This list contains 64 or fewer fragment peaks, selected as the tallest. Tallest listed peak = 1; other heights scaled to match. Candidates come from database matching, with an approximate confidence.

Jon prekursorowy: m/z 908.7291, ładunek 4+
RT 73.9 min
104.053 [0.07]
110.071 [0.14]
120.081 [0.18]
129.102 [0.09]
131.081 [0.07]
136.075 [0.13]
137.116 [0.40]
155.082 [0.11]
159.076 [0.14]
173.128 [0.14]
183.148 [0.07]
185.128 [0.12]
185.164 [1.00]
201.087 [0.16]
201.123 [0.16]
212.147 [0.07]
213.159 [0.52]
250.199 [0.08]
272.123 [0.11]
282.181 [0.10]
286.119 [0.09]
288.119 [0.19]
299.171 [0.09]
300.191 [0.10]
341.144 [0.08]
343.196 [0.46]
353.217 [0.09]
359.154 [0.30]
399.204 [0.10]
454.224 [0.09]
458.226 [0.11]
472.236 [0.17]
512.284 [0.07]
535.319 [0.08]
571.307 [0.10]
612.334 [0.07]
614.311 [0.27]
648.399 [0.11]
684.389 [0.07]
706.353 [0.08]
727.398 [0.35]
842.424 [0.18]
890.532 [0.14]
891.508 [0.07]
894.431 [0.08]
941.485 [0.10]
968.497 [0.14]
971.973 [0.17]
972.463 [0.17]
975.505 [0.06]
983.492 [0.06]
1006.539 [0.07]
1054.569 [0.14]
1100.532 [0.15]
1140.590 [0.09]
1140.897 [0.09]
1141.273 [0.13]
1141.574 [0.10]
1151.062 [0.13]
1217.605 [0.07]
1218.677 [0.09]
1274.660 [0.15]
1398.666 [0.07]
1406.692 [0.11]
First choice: VLSAEALK(+8.01)PGMLLTGTVSSLEDHGYLVDIGVDGTR(+10.01)
Conf.: 99%
PTMs: a heavy SILAC label on K8 and a heavy SILAC label on R35 | Elemental formula: C146[13C]12H261N35[15N]6O53S | Calculated monoisotopic mass: 3630.8934 Da | Backbone bonds with an ion: 19 of 34 | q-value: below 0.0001 | Precursor neutral mass: 3630.887 Da | Residues the ladder does not order: V1-L2, A4-A6, P9-L12, G15-V17, S18-D22, G24-Y25, G30-V31, G33-T34
Ions assigned:
  185.16 a2
  213.16 b2
  343.20 y3
  727.40 y7
  359.15 internal-SAEA
  614.31 y6
  288.12 internal-SAE
  842.42 y8
  971.97 y18++
  201.12 internal-LS
  201.09 internal-AE
  1274.66 y12
  1100.53 y21++
  159.08 internal-SA
  110.07 H immonium
  173.13 internal-LS-CO
  1054.57 y10
  136.08 Y immonium
  1151.06 y22++
  185.13 y1
  1406.69 y27++
  458.23 y4
  155.08 internal-PG
  272.12 internal-AEA
  571.31 b6
  300.19 b3
  399.20 internal-PGML
  282.18 b3-H2O
  941.49 y9
  353.22 b4-H2O
  1140.59 y33+++
  1218.68 b12
  286.12 internal-PGM
  706.35 y13++
  250.20 internal-LK(+8.01)
  104.05 M immonium
  131.08 internal-SA-CO
  684.39 b7
  983.49 y28+++

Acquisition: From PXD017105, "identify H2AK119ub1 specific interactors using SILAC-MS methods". Sampled organism(s): Homo sapiens. Conditions of this sample: strain: HEK293T; material: nuclear extract pull-down; extract: mononucleosome pull-down, in-gel digest; bait: H2AK119ub1 mononucleosome and unmodified H2A mononucleosome mixed. Digested with trypsin. Peptides were fragmented with HCD and the spectra were recorded on Q Exactive.